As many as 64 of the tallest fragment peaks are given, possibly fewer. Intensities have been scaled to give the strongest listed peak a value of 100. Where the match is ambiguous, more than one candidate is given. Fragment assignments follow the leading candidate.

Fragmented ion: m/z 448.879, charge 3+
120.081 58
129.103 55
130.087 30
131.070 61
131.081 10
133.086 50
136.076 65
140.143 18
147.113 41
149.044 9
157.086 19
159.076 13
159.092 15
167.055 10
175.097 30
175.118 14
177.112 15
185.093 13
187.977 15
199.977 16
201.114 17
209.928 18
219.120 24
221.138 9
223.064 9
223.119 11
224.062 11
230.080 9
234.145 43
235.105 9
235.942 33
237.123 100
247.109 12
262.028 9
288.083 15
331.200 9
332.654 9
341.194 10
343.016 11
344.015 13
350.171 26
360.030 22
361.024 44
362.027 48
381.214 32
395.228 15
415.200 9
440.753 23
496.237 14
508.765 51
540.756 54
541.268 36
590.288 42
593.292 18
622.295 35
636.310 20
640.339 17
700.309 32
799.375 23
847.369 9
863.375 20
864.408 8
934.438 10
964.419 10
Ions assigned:
ion	m/z
y1	147.113
y2	234.145
y3	381.214
y4	496.237
y5	593.292
y9^2+	540.756
y10^2+	622.295
y10^3+	415.200
b8	964.419
y1-H2O	129.103
y1-NH3	130.087
y9-CH4SO^2+	508.765
b2-H2O	247.109
a2	237.123
internal-RPS	341.194
immonium F	120.081
immonium Y	136.076
Sequence: TYM[+15.9949]RPSPDFSK (prob. 99%)
Mods: oxidation on M3
Calculated monoisotopic mass: 1343.6180 Da
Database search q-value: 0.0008
Protein: Tyrosyl-DNA phosphodiesterase 1 (TDP1, Q9NUW8)
Precursor neutral mass: 1343.615 Da
Stretches of unproven order: M3-S6

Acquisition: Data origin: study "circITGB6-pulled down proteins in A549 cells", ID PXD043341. Taxonomy: Homo sapiens. The sample: strain: A549; material: cell lysate pull-down eluate. Digested with trypsin. Spectra were acquired by HCD fragmentation; the instrument was Q Exactive.